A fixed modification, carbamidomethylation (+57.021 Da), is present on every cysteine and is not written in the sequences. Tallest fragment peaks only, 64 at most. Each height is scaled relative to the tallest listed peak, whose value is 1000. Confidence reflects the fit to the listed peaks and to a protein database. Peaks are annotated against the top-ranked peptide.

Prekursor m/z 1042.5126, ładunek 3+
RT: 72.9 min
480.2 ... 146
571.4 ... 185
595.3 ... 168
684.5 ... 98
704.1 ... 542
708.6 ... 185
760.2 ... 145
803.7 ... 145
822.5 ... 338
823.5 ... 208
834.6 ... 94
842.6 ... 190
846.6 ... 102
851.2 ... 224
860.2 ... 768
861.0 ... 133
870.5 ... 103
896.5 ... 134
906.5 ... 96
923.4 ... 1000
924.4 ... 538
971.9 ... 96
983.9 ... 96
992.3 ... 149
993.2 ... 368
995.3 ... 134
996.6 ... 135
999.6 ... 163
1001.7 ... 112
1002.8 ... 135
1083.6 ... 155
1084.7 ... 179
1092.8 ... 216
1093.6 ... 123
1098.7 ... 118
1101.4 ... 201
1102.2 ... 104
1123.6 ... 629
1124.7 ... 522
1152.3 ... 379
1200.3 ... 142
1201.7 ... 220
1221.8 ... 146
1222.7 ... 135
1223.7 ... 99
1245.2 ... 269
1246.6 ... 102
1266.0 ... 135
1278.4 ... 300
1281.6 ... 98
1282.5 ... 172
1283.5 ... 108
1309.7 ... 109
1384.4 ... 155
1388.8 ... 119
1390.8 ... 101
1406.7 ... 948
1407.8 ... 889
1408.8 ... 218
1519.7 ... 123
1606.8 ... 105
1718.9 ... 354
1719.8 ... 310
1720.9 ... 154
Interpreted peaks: 480.2 is y4; 595.3 is y5 +D; 822.5 is y7 +NL; 923.4 is y8 +T; 1123.6 is y10 +TV; 1222.7 is y11 +V; 1309.7 is y12 +S; 1406.7 is y13 +P; 704.1 is y13²⁺; 1152.3 is y21²⁺; 1201.7 is y22²⁺ +V; 1245.2 is y23²⁺ +S; 1384.4 is y25²⁺ +DY; 1281.6 is b12; 1606.8 is b15 +PLN[+0.9840]; 803.7 is b15²⁺; 860.2 is b16²⁺ +L; 1266.0 is b24²⁺; 1388.8 is y13-H2O; 993.2 is b19-H2O²⁺; 823.5 is y7 M+1; 1124.7 is y10 M+1; 1223.7 is y11 M+1; 1407.8 is y13 M+1
Suggested sequence: AESADYSVTGHYPLN[+0.9840]LPSVTVTNLDTFGR [moderate]
Measured neutral mass: 3124.516 Da

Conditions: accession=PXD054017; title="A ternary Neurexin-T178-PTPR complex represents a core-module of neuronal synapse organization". The study's record names Mus musculus and Rattus norvegicus. Conditions of this sample: material: brain membrane fraction; treatment: affinity purification with anti-NRX1-3; method: Orbitrap Elite, CID top10. Cleavage enzyme: trypsin. MS/MS fragmentation: CID. Fragment tolerance: 0.5 m/z.